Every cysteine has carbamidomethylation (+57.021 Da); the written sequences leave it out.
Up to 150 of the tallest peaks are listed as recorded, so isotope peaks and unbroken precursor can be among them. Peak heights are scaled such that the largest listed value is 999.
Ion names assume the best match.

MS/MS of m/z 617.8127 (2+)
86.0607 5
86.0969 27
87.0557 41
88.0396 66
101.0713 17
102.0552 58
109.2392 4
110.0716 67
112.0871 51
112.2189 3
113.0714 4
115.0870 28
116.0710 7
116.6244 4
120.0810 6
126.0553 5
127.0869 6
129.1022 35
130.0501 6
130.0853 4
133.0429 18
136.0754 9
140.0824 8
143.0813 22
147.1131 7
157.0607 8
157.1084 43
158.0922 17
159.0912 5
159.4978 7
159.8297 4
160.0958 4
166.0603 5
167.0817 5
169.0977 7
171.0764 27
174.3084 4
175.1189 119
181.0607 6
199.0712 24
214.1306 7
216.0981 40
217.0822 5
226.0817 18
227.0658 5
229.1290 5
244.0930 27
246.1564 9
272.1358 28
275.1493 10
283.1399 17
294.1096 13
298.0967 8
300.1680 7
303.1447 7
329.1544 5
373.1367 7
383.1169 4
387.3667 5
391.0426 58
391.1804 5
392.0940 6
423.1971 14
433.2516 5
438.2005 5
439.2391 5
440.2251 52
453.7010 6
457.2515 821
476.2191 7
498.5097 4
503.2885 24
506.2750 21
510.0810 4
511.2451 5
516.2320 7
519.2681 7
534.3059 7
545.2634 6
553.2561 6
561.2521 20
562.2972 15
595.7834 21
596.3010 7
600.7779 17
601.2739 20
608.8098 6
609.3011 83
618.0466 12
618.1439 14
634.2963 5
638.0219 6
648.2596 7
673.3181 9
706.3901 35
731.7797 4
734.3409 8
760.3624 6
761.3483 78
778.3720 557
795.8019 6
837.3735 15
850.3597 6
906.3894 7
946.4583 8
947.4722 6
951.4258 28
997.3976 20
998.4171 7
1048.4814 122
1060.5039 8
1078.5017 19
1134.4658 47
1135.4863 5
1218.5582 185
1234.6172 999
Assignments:
175.1189 → y1
457.2515 → y4
433.2516 → b3
562.2972 → b4
778.3720 → b6
946.4583 → b8
1060.5039 → b9
157.1084 → y1-H2O
158.0922 → y1-NH3
272.1358 → y2-NH3
439.2391 → y4-H2O
440.2251 → y4-NH3
303.1447 → b2-NH3
760.3624 → b6-H2O
761.3483 → b6-NH3
534.3059 → a4
608.8098 → p-H2O^2+
609.3011 → p-NH3^2+
1234.6172 → p
169.0977 → PA internal
199.0712 → TD-H2O internal
217.0822 → TD internal
283.1399 → PAN internal
86.0969 → imm L/I
87.0557 → imm N
88.0396 → imm D
102.0552 → imm E
112.0871 → imm R-NH3
136.0754 → imm Y
Hits:
1. RYIETDPANR | highly likely
Modified residues: none
Molecular formula: C52H83N17O18
Theoretical neutral mass: 1233.6102 Da
Precursor error: +0.5 ppm
Share of listed intensity explained: 70%
Measured neutral mass: 1233.611 Da
Order not shown by the fragments: R1-I3, T5-D6, P7-A8

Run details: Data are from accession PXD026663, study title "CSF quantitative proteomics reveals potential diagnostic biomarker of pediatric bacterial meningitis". The sample originates from Homo sapiens. Experimental condition: material: cerebrospinal fluid. Proteolytic enzyme: trypsin. Data were collected on Q Exactive. Processing: isotope clusters collapsed and converted to charge 1; other peaks left as measured.